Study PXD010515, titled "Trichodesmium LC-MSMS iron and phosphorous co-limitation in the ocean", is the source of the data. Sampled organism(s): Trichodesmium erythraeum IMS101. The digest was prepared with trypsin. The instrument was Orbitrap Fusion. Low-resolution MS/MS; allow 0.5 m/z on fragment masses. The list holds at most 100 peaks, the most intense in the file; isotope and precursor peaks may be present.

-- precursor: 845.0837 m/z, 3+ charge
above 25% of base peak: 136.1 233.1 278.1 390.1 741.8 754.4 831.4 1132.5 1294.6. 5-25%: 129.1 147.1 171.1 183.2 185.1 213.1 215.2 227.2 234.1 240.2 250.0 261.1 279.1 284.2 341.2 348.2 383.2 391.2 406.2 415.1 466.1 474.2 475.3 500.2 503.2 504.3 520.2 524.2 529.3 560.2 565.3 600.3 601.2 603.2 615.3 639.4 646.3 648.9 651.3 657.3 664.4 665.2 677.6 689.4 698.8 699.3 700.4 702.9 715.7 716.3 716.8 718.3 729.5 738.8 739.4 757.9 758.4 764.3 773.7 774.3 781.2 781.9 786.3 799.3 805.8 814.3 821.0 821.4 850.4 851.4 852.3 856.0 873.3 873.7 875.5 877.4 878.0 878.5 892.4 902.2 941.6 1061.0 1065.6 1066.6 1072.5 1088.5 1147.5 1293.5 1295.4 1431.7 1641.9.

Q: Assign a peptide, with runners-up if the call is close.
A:
1) YNLPYELPLHPDNTSNGNFLSK | 0.99

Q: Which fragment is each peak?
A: 147.1 -> y1 | 1293.5 -> y12 | 716.3 -> y13(2+) | 821.0 -> y15(2+) | 877.4 -> y16(2+) | 278.1 -> b2 | 651.3 -> b5 | 129.1 -> y1-H2O | 261.1 -> b2-NH3 | 875.5 -> b7-H2O | 136.1 -> imm(Y)